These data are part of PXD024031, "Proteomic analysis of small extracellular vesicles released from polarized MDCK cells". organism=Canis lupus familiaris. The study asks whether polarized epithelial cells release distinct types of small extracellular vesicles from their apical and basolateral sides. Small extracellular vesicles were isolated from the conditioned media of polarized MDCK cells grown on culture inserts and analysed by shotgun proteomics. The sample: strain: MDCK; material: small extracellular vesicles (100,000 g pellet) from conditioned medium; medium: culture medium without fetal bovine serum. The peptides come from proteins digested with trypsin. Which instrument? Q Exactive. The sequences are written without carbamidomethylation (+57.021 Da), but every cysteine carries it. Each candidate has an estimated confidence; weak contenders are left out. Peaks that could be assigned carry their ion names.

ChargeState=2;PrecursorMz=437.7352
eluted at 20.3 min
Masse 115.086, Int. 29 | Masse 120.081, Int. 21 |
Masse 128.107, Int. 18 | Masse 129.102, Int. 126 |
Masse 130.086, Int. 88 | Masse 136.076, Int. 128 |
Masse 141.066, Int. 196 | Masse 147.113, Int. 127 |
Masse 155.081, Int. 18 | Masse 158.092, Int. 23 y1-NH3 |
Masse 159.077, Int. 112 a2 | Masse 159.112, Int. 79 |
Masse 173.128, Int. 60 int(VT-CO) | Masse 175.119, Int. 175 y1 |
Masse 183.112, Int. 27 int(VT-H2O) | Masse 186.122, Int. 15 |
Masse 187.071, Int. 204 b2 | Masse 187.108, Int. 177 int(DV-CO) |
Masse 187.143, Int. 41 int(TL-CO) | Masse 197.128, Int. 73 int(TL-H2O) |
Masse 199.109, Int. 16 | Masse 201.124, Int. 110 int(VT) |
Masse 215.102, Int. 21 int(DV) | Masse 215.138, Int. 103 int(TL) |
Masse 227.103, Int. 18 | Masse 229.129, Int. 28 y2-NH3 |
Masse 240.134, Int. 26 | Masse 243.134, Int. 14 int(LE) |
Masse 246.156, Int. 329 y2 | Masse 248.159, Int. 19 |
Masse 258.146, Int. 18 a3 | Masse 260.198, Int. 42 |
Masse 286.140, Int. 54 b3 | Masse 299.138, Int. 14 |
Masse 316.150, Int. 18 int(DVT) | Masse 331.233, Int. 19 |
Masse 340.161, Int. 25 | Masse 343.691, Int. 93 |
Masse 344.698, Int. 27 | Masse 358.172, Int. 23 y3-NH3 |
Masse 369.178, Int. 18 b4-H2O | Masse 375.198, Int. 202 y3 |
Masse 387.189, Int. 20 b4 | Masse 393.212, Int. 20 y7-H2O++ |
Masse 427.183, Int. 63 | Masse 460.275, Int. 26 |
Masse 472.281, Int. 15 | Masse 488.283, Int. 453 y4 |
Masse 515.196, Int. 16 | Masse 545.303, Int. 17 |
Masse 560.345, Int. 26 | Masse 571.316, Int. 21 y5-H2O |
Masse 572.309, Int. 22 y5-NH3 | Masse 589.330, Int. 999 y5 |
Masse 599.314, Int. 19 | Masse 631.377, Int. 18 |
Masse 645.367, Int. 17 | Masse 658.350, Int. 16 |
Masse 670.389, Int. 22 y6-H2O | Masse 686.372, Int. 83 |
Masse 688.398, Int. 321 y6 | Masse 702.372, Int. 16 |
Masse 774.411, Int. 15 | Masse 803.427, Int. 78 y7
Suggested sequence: ADVTLEAR (0.99)
Modifications: none
Calculated mass: 873.4556 Da
Share of listed intensity explained: 72%
Backbone bonds with an ion: 7 of 7
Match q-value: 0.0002
From protein: Cadherin 3 (CDH3, A0A8I3NT32)
Position in protein: 243-250
Species: Canis lupus
Precursor neutral mass: 873.456 Da
Residues the ladder does not order: none